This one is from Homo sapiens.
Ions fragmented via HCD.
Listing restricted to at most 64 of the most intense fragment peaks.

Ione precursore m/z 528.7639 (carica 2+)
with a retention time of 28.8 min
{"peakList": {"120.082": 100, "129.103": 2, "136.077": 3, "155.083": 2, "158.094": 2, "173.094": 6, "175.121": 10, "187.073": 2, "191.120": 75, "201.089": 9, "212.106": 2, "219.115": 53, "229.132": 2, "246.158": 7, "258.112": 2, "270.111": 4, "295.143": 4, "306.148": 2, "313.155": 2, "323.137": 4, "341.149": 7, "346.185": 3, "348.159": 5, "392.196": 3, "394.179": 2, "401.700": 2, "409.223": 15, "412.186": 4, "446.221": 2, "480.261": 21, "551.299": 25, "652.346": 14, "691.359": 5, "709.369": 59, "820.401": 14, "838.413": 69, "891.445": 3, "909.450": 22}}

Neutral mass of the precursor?
That works out to 1055.513 Da: (m/z − 1.00728) × 2.

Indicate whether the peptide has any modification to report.
None to report.

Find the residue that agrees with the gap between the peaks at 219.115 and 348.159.
Observed 129.044, residue mass 129.043, matched to glutamate (E).

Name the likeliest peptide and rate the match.
  FAEGTAAYAR (99%)

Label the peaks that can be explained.
175.121 y1
246.158 y2
409.223 y3
480.261 y4
551.299 y5
652.346 y6
709.369 y7
838.413 y8
909.450 y9
219.115 b2
348.159 b3
158.094 y1-NH3
229.132 y2-NH3
392.196 y3-NH3
691.359 y7-H2O
346.185 y7-H2O(2+)
820.401 y8-H2O
891.445 y9-H2O
446.221 y9-H2O(2+)
191.120 a2
155.083 int TA-H2O
173.094 int TA
187.073 int EG
201.089 int AE
258.112 int AEG
306.148 int AAY
120.082 imm. F
136.077 imm. Y